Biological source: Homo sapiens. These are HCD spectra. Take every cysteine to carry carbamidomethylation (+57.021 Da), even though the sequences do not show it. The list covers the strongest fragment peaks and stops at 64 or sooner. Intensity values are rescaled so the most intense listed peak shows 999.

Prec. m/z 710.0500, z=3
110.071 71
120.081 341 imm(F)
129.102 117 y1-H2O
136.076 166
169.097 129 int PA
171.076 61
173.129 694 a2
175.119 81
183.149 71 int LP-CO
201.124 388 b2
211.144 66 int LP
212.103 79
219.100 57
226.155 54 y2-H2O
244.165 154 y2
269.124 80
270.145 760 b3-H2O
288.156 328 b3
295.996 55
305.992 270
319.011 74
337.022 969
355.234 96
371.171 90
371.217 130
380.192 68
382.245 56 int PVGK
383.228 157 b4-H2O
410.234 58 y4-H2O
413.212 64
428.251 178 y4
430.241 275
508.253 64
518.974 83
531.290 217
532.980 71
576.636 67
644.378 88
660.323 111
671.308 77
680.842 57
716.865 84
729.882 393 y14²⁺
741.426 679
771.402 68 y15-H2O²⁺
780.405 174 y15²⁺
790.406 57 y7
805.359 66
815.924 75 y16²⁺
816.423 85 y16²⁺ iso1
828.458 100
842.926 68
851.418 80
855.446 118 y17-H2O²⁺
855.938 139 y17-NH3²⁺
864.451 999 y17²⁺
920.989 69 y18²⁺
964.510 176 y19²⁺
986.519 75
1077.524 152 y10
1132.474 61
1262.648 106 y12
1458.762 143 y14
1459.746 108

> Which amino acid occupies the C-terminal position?
Lysine [K].

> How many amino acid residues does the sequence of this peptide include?
Number of residues: 21.

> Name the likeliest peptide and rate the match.
SLSLPATPVGKGTENTFPSPK
Est. probability: 99%

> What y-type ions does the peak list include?
y2, y4, y7, y10, y12, y14, y15, y16, y17, y18 and y19.